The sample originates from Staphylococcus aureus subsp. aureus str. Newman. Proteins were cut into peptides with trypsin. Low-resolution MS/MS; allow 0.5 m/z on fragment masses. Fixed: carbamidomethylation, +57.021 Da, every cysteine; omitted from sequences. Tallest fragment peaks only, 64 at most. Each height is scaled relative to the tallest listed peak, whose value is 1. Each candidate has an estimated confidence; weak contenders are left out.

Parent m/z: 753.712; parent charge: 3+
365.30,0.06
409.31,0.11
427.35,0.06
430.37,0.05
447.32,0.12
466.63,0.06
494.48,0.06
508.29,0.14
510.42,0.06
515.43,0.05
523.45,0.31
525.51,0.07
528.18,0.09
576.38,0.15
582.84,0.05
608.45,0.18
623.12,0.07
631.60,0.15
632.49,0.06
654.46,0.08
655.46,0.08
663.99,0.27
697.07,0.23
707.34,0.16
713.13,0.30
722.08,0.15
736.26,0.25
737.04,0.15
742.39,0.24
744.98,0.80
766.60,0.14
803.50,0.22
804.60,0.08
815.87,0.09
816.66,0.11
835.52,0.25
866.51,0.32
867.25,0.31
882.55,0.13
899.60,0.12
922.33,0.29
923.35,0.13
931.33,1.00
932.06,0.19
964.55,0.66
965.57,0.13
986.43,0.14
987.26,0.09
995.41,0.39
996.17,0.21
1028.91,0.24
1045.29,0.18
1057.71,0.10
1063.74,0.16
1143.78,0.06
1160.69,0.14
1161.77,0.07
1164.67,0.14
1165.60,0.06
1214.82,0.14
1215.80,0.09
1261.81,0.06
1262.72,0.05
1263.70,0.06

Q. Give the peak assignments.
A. 447.32 [y4]; 576.38 [y5]; 803.50 [y7]; 523.45 [y9++]; 1160.69 [y10]; 1261.81 [y11]; 631.60 [y11++]; 766.60 [y14++]; 815.87 [y15++]; 866.51 [y16++]; 995.41 [y18++]; 663.99 [y18+++]; 697.07 [y19+++]; 528.18 [b5]; 899.60 [b9]; 1028.91 [b19++]; 931.33 [y8 or y17++]; 804.60 [y7 iso1]; 1161.77 [y10 iso1]; 1262.72 [y11 iso1]

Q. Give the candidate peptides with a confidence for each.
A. GNVKETVGNVTDNKNLENEGK, 99%